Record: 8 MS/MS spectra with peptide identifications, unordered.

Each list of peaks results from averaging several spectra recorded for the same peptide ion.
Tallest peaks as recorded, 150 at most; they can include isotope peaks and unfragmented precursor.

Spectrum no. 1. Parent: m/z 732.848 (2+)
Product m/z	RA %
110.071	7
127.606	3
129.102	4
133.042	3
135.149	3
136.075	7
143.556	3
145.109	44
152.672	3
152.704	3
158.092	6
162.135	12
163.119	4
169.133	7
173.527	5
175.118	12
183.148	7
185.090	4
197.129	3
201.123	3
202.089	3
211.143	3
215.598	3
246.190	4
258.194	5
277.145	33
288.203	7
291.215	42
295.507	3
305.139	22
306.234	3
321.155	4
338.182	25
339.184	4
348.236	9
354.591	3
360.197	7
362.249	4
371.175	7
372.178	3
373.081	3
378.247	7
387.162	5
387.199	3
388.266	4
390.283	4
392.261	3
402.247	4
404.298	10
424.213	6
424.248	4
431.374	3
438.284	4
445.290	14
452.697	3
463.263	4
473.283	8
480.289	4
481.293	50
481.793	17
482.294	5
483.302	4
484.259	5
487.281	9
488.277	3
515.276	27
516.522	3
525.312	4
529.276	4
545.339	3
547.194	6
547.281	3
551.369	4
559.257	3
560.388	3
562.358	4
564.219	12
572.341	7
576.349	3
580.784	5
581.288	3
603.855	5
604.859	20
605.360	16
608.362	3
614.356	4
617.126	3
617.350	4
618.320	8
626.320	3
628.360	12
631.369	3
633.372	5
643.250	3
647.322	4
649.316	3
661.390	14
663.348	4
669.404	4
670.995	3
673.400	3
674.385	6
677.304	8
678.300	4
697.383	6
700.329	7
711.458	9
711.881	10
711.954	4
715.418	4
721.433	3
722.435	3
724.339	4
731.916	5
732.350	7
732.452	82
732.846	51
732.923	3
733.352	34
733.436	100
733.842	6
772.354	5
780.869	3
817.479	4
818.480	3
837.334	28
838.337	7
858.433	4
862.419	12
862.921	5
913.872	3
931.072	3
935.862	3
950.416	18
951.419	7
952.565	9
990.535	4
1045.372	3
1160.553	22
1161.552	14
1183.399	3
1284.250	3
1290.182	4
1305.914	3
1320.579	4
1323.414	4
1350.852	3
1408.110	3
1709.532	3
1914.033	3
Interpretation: [iTRAQ4plex]-C[Carbamidomethyl]PIIC[Carbamidomethyl]IC[Carbamidomethyl]NDR
Reliability: secure, 99%
Intensity explained: 32%
Bond coverage: 6 of 9
Assignments: 175.118 -> y1 +R, 564.219 -> y4 +C[Carbamidomethyl]ND, 677.304 -> y5 +I, 837.334 -> y6 +C[Carbamidomethyl], 950.416 -> y7 +I, 1160.553 -> y9 +PI, 580.784 -> y9^2, 305.139 -> b1 +[iTRAQ4plex]-C[Carbamidomethyl], 515.276 -> b3 +PI, 628.360 -> b4 +I, 158.092 -> y1-NH3, 387.162 -> y3-NH3, 547.194 -> y4-NH3, 277.145 -> a1, 487.281 -> a3, 724.339 -> parent-NH3^2, 732.846 -> parent^2, 387.199 -> IIC[Carbamidomethyl] internal, 484.259 -> PIIC[Carbamidomethyl] internal, 133.042 -> immonium C(cam), 145.109 -> cleaved tag, 488.277 -> a3 M+1, 581.288 -> y9^2 M+1, 678.300 -> y5 M+1, 733.352 -> parent^2 M+1, 733.842 -> parent^2 M+2, 838.337 -> y6 M+1, 951.419 -> y7 M+1, 1161.552 -> y9 M+1

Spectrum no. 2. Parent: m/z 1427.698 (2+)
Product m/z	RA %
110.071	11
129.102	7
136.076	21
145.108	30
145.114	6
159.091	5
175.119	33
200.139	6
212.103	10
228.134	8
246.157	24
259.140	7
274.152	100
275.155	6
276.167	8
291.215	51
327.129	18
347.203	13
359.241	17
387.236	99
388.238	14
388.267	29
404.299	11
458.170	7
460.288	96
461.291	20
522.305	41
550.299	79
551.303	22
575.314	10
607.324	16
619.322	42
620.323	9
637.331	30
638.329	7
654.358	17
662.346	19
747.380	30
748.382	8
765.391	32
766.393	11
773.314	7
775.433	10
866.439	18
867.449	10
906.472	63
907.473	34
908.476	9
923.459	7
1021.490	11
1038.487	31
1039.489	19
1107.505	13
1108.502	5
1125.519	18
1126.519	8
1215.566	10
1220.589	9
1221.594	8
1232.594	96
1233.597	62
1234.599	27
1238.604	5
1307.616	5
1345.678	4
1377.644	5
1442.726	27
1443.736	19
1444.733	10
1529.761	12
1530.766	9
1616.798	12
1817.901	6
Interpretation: [iTRAQ4plex]-EIYSQTGDSLSSPIPNDMLSDLATR
Reliability: secure, 99%
Intensity explained: 89%
Bond coverage: 23 of 24
Assignments: 175.119 -> y1 +R, 276.167 -> y2 +T, 347.203 -> y3 +A, 460.288 -> y4 +L, 575.314 -> y5 +D, 662.346 -> y6 +S, 775.433 -> y7 +L, 906.472 -> y8 +M, 1021.490 -> y9 +D, 1232.594 -> y11 +PN, 1345.678 -> y12 +I, 1442.726 -> y13 +P, 1529.761 -> y14 +S, 1616.798 -> y15 +S, 274.152 -> b1 +[iTRAQ4plex]-E, 387.236 -> b2 +I, 550.299 -> b3 +Y, 637.331 -> b4 +S, 765.391 -> b5 +Q, 866.439 -> b6 +T, 923.459 -> b7 +G, 1038.487 -> b8 +D, 1125.519 -> b9 +S, 1238.604 -> b10 +L, 259.140 -> y2-NH3, 1215.566 -> y11-NH3, 619.322 -> b4-H2O, 747.380 -> b5-H2O, 1107.505 -> b9-H2O, 1220.589 -> b10-H2O, 1307.616 -> b11-H2O, 246.157 -> a1, 359.241 -> a2, 522.305 -> a3, 212.103 -> PN internal, 327.129 -> PND internal, 458.170 -> PNDM internal, 136.076 -> immonium Y, 145.108 -> cleaved tag, 275.155 -> b1 M+1, 388.238 -> b2 M+1, 461.291 -> y4 M+1, 551.303 -> b3 M+1, 620.323 -> b4-H2O M+1, 638.329 -> b4 M+1, 748.382 -> b5-H2O M+1, 766.393 -> b5 M+1, 867.449 -> b6 M+1, 907.473 -> y8 M+1, 908.476 -> y8 M+2, 1039.489 -> b8 M+1, 1108.502 -> b9-H2O M+1, 1126.519 -> b9 M+1, 1221.594 -> b10-H2O M+1, 1233.597 -> y11 M+1, 1234.599 -> y11 M+2, 1443.736 -> y13 M+1, 1444.733 -> y13 M+2, 1530.766 -> y14 M+1

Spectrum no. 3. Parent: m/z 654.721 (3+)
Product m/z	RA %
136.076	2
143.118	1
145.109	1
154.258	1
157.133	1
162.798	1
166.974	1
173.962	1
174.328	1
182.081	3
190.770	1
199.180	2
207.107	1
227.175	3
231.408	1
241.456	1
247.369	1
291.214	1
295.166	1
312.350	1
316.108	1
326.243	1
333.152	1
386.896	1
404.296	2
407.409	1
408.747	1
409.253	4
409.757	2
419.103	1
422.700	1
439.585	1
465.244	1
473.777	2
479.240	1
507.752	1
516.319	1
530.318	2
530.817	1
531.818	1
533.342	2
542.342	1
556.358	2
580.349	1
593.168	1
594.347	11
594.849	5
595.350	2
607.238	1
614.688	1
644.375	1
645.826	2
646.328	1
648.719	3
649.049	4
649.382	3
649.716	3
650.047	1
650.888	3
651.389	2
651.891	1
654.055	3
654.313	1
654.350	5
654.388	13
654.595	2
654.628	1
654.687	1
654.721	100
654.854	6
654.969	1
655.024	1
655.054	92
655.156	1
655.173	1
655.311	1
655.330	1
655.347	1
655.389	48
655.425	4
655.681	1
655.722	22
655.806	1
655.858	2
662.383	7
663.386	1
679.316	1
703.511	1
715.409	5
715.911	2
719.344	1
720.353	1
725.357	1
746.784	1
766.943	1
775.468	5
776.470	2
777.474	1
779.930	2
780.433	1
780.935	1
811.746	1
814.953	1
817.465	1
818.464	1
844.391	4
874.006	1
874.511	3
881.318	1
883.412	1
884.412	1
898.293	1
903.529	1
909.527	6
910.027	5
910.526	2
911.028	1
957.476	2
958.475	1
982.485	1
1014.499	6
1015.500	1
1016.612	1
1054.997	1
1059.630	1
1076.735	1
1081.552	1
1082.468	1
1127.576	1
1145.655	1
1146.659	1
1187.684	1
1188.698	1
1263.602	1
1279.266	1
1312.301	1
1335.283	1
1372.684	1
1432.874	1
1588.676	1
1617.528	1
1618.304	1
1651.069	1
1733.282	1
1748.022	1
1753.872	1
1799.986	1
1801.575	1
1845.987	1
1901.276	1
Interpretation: [iTRAQ4plex]-ALTK[iTRAQ4plex]DELQIEEIK[iTRAQ4plex]
Reliability: secure, 99%
Intensity explained: 38%
Bond coverage: 11 of 12
Assignments: 291.214 -> y1 +K[iTRAQ4plex], 404.296 -> y2 +I, 533.342 -> y3 +E, 662.383 -> y4 +E, 775.468 -> y5 +I, 903.529 -> y6 +Q, 1016.612 -> y7 +L, 1145.655 -> y8 +E, 766.943 -> y10^2 +K[iTRAQ4plex]D, 817.465 -> y11^2 +T, 874.006 -> y12^2 +L, 409.253 -> b5^2, 473.777 -> b6^2 +E, 1059.630 -> b7 +L, 530.318 -> b7^2, 1187.684 -> b8 +Q, 594.347 -> b8^2, 650.888 -> b9^2 +I, 715.409 -> b10^2 +E, 779.930 -> b11^2 +E, 516.319 -> y3-NH3, 644.375 -> y4-H2O, 648.719 -> parent-H2O^3, 654.721 -> parent^3, 145.109 -> cleaved tag, 409.757 -> b5^2 M+1, 530.817 -> b7^2 M+1, 594.849 -> b8^2 M+1, 595.350 -> b8^2 M+2, 649.049 -> parent-H2O^3 M+1, 649.382 -> parent-H2O^3 M+2, 649.716 -> parent-H2O^3 M+3, 651.389 -> b9^2 M+1, 651.891 -> b9^2 M+2, 663.386 -> y4 M+1, 715.911 -> b10^2 M+1, 776.470 -> y5 M+1, 777.474 -> y5 M+2, 780.433 -> b11^2 M+1, 780.935 -> b11^2 M+2, 1146.659 -> y8 M+1, 1188.698 -> b8 M+1

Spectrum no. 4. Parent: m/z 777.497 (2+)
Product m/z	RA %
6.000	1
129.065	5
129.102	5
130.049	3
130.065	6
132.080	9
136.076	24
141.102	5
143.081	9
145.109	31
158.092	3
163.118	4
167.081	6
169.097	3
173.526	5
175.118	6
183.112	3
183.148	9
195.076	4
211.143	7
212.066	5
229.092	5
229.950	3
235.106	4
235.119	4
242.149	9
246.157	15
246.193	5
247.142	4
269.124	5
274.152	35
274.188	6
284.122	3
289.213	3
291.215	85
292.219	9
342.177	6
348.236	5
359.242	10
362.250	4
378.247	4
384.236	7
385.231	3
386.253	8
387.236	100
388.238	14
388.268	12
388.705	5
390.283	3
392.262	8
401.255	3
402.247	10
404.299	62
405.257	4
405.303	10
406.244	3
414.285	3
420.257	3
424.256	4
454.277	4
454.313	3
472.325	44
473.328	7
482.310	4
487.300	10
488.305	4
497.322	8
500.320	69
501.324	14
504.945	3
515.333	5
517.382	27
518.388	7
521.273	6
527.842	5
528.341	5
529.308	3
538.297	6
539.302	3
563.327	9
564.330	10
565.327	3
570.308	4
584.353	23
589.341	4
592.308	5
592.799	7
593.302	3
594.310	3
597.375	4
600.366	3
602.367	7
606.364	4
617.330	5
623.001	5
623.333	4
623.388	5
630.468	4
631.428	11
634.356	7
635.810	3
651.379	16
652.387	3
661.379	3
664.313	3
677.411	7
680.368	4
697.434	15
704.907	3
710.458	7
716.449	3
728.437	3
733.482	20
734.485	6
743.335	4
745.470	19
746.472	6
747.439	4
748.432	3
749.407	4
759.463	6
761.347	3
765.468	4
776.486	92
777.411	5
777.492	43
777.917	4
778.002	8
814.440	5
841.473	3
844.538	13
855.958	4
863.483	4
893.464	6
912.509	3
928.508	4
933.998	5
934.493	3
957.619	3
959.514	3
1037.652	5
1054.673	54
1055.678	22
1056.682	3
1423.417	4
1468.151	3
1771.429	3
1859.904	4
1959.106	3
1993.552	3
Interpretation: [iTRAQ4plex]-ELIPLVNNLIK[iTRAQ4plex]
Reliability: secure, 99%
Intensity explained: 55%
Bond coverage: 10 of 10
Assignments: 291.215 -> y1 +K[iTRAQ4plex], 404.299 -> y2 +I, 517.382 -> y3 +L, 631.428 -> y4 +N, 745.470 -> y5 +N, 844.538 -> y6 +V, 957.619 -> y7 +L, 1054.673 -> y8 +P, 527.842 -> y8^2, 274.152 -> b1 +[iTRAQ4plex]-E, 387.236 -> b2 +L, 500.320 -> b3 +I, 597.375 -> b4 +P, 710.458 -> b5 +L, 274.188 -> y1-NH3, 728.437 -> y5-NH3, 482.310 -> b3-H2O, 246.157 -> a1, 359.242 -> a2, 472.325 -> a3, 777.492 -> parent^2, 183.148 -> IP-CO internal, 211.143 -> IP internal, 229.092 -> NN internal, 342.177 -> NNL internal, 424.256 -> PLVN internal, 538.297 -> PLVNN internal, 651.379 -> PLVNNL internal, 145.109 -> cleaved tag, 292.219 -> y1 M+1, 388.238 -> b2 M+1, 405.303 -> y2 M+1, 473.328 -> a3 M+1, 501.324 -> b3 M+1, 518.388 -> y3 M+1, 528.341 -> y8^2 M+1, 539.302 -> PLVNN internal M+1, 652.387 -> PLVNNL internal M+1, 746.472 -> y5 M+1, 778.002 -> parent^2 M+1, 1055.678 -> y8 M+1, 1056.682 -> y8 M+2

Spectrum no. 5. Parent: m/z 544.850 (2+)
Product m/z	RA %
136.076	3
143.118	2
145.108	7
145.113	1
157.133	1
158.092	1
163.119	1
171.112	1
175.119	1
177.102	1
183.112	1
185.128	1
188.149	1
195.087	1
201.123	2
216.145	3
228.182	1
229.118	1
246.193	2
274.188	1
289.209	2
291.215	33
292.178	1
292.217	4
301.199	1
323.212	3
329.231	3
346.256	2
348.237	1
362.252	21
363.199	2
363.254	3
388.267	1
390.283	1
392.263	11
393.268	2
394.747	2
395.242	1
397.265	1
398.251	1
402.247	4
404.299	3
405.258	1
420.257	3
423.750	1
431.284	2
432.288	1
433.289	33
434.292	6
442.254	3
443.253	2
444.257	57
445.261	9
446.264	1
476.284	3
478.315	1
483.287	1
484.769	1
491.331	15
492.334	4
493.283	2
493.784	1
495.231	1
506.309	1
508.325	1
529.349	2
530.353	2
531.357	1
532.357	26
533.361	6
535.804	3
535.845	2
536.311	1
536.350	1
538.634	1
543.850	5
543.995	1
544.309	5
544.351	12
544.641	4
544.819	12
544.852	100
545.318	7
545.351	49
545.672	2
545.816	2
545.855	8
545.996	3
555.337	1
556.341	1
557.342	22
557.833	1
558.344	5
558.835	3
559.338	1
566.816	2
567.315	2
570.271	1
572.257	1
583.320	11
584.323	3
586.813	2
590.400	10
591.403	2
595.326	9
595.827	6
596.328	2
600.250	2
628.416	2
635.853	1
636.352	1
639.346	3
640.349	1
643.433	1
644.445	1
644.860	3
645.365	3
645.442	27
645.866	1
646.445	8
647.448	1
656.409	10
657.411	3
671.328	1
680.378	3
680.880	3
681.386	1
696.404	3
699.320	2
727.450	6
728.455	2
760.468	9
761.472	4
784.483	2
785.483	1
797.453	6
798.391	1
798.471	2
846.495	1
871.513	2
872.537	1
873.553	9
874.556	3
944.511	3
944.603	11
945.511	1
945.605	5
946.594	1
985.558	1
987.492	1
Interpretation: [iTRAQ4plex]-ALDLVAAK[iTRAQ4plex]
Reliability: secure, 99%
Intensity explained: 64%
Bond coverage: 7 of 7
Assignments: 291.215 -> y1 +K[iTRAQ4plex], 362.252 -> y2 +A, 433.289 -> y3 +A, 532.357 -> y4 +V, 645.442 -> y5 +L, 760.468 -> y6 +D, 873.553 -> y7 +L, 216.145 -> b1 +[iTRAQ4plex]-A, 329.231 -> b2 +L, 444.257 -> b3 +D, 557.342 -> b4 +L, 656.409 -> b5 +V, 727.450 -> b6 +A, 274.188 -> y1-NH3, 628.416 -> y5-NH3, 188.149 -> a1, 529.349 -> a4, 535.845 -> parent-H2O^2, 544.852 -> parent^2, 143.118 -> VA-CO internal, 171.112 -> VA internal, 201.123 -> LD-CO internal, 229.118 -> LD internal, 145.108 -> cleaved tag, 292.217 -> y1 M+1, 363.254 -> y2 M+1, 434.292 -> y3 M+1, 445.261 -> b3 M+1, 446.264 -> b3 M+2, 530.353 -> a4 M+1, 531.357 -> a4 M+2, 533.361 -> y4 M+1, 536.350 -> parent-H2O^2 M+1, 545.351 -> parent^2 M+1, 545.855 -> parent^2 M+2, 558.344 -> b4 M+1, 559.338 -> b4 M+2, 646.445 -> y5 M+1, 647.448 -> y5 M+2, 657.411 -> b5 M+1, 728.455 -> b6 M+1, 761.472 -> y6 M+1, 874.556 -> y7 M+1

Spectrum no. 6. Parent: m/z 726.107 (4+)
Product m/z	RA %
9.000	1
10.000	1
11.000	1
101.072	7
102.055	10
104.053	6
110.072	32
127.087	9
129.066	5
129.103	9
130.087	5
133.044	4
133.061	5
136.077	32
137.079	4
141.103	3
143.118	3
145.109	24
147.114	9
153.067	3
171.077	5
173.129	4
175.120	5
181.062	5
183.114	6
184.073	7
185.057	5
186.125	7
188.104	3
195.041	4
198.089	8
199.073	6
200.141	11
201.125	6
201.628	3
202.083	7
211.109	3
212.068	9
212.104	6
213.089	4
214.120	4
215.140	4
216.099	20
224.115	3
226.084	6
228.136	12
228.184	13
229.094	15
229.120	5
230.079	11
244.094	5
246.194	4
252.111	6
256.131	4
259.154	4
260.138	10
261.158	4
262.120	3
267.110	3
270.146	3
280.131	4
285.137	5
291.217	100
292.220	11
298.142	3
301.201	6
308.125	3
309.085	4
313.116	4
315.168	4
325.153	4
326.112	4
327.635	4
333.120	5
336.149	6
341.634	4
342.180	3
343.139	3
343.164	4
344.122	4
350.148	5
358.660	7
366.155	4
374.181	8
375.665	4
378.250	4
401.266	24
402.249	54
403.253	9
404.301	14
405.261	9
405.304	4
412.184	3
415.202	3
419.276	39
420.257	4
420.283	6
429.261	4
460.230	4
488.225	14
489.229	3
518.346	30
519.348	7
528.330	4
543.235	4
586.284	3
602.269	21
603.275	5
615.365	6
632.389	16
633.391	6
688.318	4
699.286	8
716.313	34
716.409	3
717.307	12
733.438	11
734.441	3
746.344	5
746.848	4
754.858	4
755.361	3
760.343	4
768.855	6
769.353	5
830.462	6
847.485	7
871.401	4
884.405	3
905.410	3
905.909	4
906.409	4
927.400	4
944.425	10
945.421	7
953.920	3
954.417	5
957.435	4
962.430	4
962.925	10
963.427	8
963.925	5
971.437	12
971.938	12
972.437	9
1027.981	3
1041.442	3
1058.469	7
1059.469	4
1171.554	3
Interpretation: [iTRAQ4plex]-DNNNNIDNLNNHFGSNINTNVQK[iTRAQ4plex]
Reliability: secure, 99%
Intensity explained: 68%
Bond coverage: 16 of 22
Assignments: 291.217 -> y1 +K[iTRAQ4plex], 419.276 -> y2 +Q, 518.346 -> y3 +V, 632.389 -> y4 +N, 733.438 -> y5 +T, 847.485 -> y6 +N, 260.138 -> b1 +[iTRAQ4plex]-D, 374.181 -> b2 +N, 488.225 -> b3 +N, 602.269 -> b4 +N, 716.313 -> b5 +N, 944.425 -> b7 +ID, 1058.469 -> b8 +N, 1171.554 -> b9 +L, 768.855 -> b12^2 +NNH, 971.437 -> b16^2, 1027.981 -> b17^2 +I, 401.266 -> y2-H2O, 402.249 -> y2-NH3, 615.365 -> y4-NH3, 716.409 -> y5-NH3, 830.462 -> y6-NH3, 699.286 -> b5-NH3, 927.400 -> b7-NH3, 1041.442 -> b8-NH3, 760.343 -> b12-NH3^2, 905.410 -> b15-H2O^2, 962.430 -> b16-H2O^2, 962.925 -> b16-NH3^2, 460.230 -> a3, 688.318 -> a5, 184.073 -> SN-H2O internal, 186.125 -> NV-CO internal, 188.104 -> NT-CO internal, 198.089 -> NT-H2O internal, 200.141 -> NI-CO internal, 201.125 -> ID-CO internal, 202.083 -> SN internal, 214.120 -> NV internal, 216.099 -> NT internal, 224.115 -> NH-CO internal, 228.136 -> NI internal, 229.094 -> NN internal, 229.120 -> ID internal, 230.079 -> DN internal, 252.111 -> NH internal, 285.137 -> HF internal, 315.168 -> SNI internal, 342.180 -> NNI internal, 343.139 -> NNN internal, 343.164 -> NID internal, 366.155 -> NNH internal, 101.072 -> immonium Q, 110.072 -> immonium H, 145.109 -> cleaved tag, 292.220 -> y1 M+1, 403.253 -> y2-NH3 M+1, 420.283 -> y2 M+1, 489.229 -> b3 M+1, 519.348 -> y3 M+1, 603.275 -> b4 M+1, 633.391 -> y4 M+1, 717.307 -> b5 M+1, 734.441 -> y5 M+1, 769.353 -> b12^2 M+1, 905.909 -> b15-H2O^2 M+1, 906.409 -> b15-H2O^2 M+2, 945.421 -> b7 M+1, 963.427 -> b16-NH3^2 M+1, 963.925 -> b16-NH3^2 M+2, 971.938 -> b16^2 M+1, 972.437 -> b16^2 M+2, 1059.469 -> b8 M+1

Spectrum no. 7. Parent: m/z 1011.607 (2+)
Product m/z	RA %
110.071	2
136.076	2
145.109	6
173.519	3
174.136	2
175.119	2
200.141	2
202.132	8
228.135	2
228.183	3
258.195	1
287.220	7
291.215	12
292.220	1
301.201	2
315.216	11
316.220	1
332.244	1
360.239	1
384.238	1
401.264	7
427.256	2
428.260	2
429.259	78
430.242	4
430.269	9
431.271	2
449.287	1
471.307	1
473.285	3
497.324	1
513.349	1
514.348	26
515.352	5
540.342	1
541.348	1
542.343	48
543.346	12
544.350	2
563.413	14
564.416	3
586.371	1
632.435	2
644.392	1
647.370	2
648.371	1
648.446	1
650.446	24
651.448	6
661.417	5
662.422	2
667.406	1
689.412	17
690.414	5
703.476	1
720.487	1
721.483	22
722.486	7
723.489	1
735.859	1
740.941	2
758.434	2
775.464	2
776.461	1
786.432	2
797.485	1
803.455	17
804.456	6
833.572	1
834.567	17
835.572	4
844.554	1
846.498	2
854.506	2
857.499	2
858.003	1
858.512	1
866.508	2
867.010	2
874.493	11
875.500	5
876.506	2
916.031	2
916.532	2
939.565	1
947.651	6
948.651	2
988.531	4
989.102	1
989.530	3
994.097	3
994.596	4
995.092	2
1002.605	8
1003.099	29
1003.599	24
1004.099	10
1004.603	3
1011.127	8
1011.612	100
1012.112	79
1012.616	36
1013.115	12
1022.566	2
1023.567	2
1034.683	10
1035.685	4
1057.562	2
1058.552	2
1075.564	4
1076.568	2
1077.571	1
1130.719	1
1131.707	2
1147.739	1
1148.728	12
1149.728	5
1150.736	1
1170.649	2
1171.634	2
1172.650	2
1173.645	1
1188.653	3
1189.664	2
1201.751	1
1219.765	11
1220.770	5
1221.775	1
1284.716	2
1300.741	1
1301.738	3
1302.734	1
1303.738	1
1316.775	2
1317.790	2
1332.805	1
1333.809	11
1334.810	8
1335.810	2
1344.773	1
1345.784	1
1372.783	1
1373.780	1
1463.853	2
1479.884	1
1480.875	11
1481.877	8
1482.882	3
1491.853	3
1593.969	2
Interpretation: [iTRAQ4plex]-GLNIFNANSLLASK[iTRAQ4plex]K[iTRAQ4plex]
Reliability: secure, 99%
Intensity explained: 92%
Bond coverage: 14 of 14
Source protein: Aminopeptidase N (M1AAP, O96935)
Assignments: 291.215 -> y1 +K[iTRAQ4plex], 563.413 -> y2 +K[iTRAQ4plex], 650.446 -> y3 +S, 721.483 -> y4 +A, 834.567 -> y5 +L, 947.651 -> y6 +L, 1034.683 -> y7 +S, 1148.728 -> y8 +N, 1219.765 -> y9 +A, 1333.809 -> y10 +N, 667.406 -> y10^2, 1480.875 -> y11 +F, 740.941 -> y11^2, 1593.969 -> y12 +I, 797.485 -> y12^2, 854.506 -> y13^2 +N, 202.132 -> b1 +[iTRAQ4plex]-G, 315.216 -> b2 +L, 429.259 -> b3 +N, 542.343 -> b4 +I, 689.412 -> b5 +F, 803.455 -> b6 +N, 874.493 -> b7 +A, 988.531 -> b8 +N, 1075.564 -> b9 +S, 1188.653 -> b10 +L, 1301.738 -> b11 +L, 1372.783 -> b12 +A, 866.508 -> b14^2 +SK[iTRAQ4plex], 632.435 -> y3-H2O, 703.476 -> y4-H2O, 1130.719 -> y8-H2O, 1131.707 -> y8-NH3, 1201.751 -> y9-H2O, 1316.775 -> y10-NH3, 1463.853 -> y11-NH3, 786.432 -> b6-NH3, 1057.562 -> b9-H2O, 1170.649 -> b10-H2O, 1171.634 -> b10-NH3, 1284.716 -> b11-NH3, 857.499 -> b14-H2O^2, 174.136 -> a1, 287.220 -> a2, 401.264 -> a3, 514.348 -> a4, 661.417 -> a5, 775.464 -> a6, 846.498 -> a7, 1344.773 -> a12, 1002.605 -> parent-H2O^2, 1003.099 -> parent-NH3^2, 1011.612 -> parent^2, 200.141 -> LN-CO internal, 228.135 -> LN internal, 332.244 -> SK[iTRAQ4plex]-CO internal, 360.239 -> SK[iTRAQ4plex] internal, 431.271 -> ASK[iTRAQ4plex] internal, 145.109 -> cleaved tag, 292.220 -> y1 M+1, 316.220 -> b2 M+1, 430.269 -> b3 M+1, 515.352 -> a4 M+1, 543.346 -> b4 M+1, 544.350 -> b4 M+2, 564.416 -> y2 M+1, 651.448 -> y3 M+1, 662.422 -> a5 M+1, 690.414 -> b5 M+1, 722.486 -> y4 M+1, 723.489 -> y4 M+2, 776.461 -> a6 M+1, 804.456 -> b6 M+1, 835.572 -> y5 M+1, 858.003 -> b14-H2O^2 M+1, 858.512 -> b14-H2O^2 M+2, 867.010 -> b14^2 M+1, 875.500 -> b7 M+1, 876.506 -> b7 M+2, 948.651 -> y6 M+1, 989.530 -> b8 M+1, 1003.599 -> parent-NH3^2 M+1, 1004.099 -> parent-NH3^2 M+2, 1004.603 -> parent-NH3^2 M+3, 1012.112 -> parent^2 M+1, 1012.616 -> parent^2 M+2, 1013.115 -> parent^2 M+3, 1035.685 -> y7 M+1, 1058.552 -> b9-H2O M+1, 1076.568 -> b9 M+1, 1077.571 -> b9 M+2, 1149.728 -> y8 M+1, 1150.736 -> y8 M+2, 1172.650 -> b10-NH3 M+1, 1173.645 -> b10-NH3 M+2, 1189.664 -> b10 M+1, 1220.770 -> y9 M+1, 1221.775 -> y9 M+2, 1302.734 -> b11 M+1, 1303.738 -> b11 M+2, 1317.790 -> y10-NH3 M+1, 1334.810 -> y10 M+1, 1335.810 -> y10 M+2, 1345.784 -> a12 M+1, 1373.780 -> b12 M+1, 1481.877 -> y11 M+1, 1482.882 -> y11 M+2

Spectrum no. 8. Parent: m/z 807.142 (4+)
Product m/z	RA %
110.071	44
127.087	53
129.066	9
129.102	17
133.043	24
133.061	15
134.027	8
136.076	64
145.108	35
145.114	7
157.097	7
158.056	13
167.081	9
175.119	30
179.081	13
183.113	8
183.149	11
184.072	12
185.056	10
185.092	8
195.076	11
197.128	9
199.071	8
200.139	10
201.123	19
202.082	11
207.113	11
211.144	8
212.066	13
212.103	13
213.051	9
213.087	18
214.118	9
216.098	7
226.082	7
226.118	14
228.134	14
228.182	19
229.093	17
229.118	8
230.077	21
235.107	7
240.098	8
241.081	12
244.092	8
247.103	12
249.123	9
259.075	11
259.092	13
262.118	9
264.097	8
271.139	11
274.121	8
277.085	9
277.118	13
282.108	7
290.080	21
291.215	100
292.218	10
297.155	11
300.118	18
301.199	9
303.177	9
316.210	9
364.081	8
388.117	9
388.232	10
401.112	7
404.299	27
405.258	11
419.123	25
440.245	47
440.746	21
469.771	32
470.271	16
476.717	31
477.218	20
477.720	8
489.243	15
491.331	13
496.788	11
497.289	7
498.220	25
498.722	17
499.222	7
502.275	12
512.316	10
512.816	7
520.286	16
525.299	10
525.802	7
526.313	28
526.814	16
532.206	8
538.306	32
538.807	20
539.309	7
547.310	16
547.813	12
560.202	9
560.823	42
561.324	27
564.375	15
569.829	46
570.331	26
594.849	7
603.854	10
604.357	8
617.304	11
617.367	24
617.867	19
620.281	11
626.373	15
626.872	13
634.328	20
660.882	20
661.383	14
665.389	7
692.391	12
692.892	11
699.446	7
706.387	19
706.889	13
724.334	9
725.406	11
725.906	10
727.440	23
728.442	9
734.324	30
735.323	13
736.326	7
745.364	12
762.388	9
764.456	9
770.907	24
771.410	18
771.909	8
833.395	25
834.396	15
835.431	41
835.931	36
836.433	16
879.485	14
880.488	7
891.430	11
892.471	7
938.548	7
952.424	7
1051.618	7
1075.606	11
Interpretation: [iTRAQ4plex]-FK[iTRAQ4plex]YPNLSLC[Carbamidomethyl]EELFEEM[Oxidation]EQNK[iTRAQ4plex]DN
Reliability: secure, 99%
Intensity explained: 36%
Bond coverage: 14 of 21
Assignments: 133.061 -> y1 +N, 520.286 -> y3 +K[iTRAQ4plex]D, 634.328 -> y4 +N, 762.388 -> y5 +Q, 891.430 -> y6 +E, 564.375 -> b2 +[iTRAQ4plex]-FK[iTRAQ4plex], 727.440 -> b3 +Y, 469.771 -> b5^2 +PN, 1051.618 -> b6 +L, 526.313 -> b6^2, 569.829 -> b7^2 +S, 626.373 -> b8^2 +L, 706.387 -> b9^2 +C[Carbamidomethyl], 770.907 -> b10^2 +E, 835.431 -> b11^2 +E, 230.077 -> y2-H2O, 502.275 -> y3-H2O, 617.304 -> y4-NH3, 745.364 -> y5-NH3, 560.823 -> b7-H2O^2, 617.367 -> b8-H2O^2, 699.446 -> a3, 401.112 -> C[Carbamidomethyl]EE-H2O internal, 419.123 -> C[Carbamidomethyl]EE internal, 525.299 -> PNLSL internal, 532.206 -> LC[Carbamidomethyl]EE internal, 133.043 -> immonium C(cam), 136.076 -> immonium Y, 145.108 -> cleaved tag, 470.271 -> b5^2 M+1, 526.814 -> b6^2 M+1, 561.324 -> b7-H2O^2 M+1, 570.331 -> b7^2 M+1, 617.867 -> b8-H2O^2 M+1, 626.872 -> b8^2 M+1, 706.889 -> b9^2 M+1, 728.442 -> b3 M+1, 771.410 -> b10^2 M+1, 771.909 -> b10^2 M+2, 835.931 -> b11^2 M+1, 836.433 -> b11^2 M+2

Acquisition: The sample is from Plasmodium falciparum. Precursor fragmentation: HCD.